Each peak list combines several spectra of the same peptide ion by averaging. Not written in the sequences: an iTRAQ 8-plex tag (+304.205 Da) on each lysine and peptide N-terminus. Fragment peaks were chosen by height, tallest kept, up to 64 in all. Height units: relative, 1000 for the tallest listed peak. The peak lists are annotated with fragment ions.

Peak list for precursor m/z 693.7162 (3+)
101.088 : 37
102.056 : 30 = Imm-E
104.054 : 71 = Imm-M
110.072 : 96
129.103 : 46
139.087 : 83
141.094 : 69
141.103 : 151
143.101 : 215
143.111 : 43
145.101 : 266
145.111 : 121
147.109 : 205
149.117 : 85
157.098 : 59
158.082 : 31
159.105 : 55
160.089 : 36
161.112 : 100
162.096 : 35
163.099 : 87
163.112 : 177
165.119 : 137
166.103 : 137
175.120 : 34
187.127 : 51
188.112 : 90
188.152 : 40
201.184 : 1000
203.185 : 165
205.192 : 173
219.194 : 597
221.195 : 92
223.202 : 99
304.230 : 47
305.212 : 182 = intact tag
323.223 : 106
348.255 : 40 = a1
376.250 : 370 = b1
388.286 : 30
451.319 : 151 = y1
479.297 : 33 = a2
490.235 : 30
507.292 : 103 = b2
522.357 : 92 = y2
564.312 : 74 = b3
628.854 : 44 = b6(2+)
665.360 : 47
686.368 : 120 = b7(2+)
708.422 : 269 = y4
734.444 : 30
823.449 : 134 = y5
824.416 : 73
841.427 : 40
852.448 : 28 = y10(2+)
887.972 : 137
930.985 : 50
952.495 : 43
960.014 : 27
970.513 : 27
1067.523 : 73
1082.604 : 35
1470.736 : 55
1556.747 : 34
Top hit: AMGEMKN(deam)GEAK [almost certain, 99%]
Theoretical neutral mass: 2078.1268 Da | Protein's organism: Escherichia coli | Order not shown by the fragments: E4-K6, G8-E9

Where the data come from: Taxonomy: Escherichia coli. Fragmentation | HCD.